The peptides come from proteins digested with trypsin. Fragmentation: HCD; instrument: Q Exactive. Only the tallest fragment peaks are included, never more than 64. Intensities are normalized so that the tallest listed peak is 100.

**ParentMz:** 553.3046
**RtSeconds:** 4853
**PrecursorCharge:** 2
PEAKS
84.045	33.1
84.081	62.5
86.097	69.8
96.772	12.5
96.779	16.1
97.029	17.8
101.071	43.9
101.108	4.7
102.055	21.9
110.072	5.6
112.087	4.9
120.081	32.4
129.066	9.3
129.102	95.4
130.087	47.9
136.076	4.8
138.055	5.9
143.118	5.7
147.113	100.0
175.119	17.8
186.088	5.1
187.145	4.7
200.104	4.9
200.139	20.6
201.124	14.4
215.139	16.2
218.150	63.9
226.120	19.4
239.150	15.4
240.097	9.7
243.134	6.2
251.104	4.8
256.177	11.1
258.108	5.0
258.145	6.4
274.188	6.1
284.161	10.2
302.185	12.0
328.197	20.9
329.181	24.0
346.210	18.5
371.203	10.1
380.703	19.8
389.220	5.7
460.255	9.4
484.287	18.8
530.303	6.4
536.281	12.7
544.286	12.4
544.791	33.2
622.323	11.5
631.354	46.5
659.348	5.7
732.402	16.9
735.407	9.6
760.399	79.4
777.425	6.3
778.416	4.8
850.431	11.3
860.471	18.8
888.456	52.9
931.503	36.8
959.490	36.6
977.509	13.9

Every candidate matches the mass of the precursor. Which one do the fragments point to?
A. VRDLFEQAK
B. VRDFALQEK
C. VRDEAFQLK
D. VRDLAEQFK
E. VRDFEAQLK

Option: A; peptide: VRDLFEQAK.

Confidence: very high, 99%
Assigned peaks: y1 (147.113) | y2 (218.150) | y3 (346.210) | y5 (622.323) | y6 (735.407) | y7 (850.431) | b2 (256.177) | b3 (371.203) | b4 (484.287) | b5 (631.354) | b6 (760.399) | b6^2+ (380.703) | b7 (888.456) | b8 (959.490) | y1-18 (129.102) | y1-17 (130.087) | y2-18 (200.139) | y2-17 (201.124) | y3-18 (328.197) | y3-17 (329.181) | b2-17 (239.150) | a6 (732.402) | a8 (931.503) | precursor-17^2+ (544.791) | int. QA (200.104) | int. EQ-18 (240.097) | int. EQ (258.108) | imm(E-18) (84.045) | imm(K-17) (84.081) | imm(L/I) (86.097) | imm(Q) (101.071) | imm(K) (101.108) | imm(E) (102.055) | imm(R-17) (112.087) | imm(F) (120.081)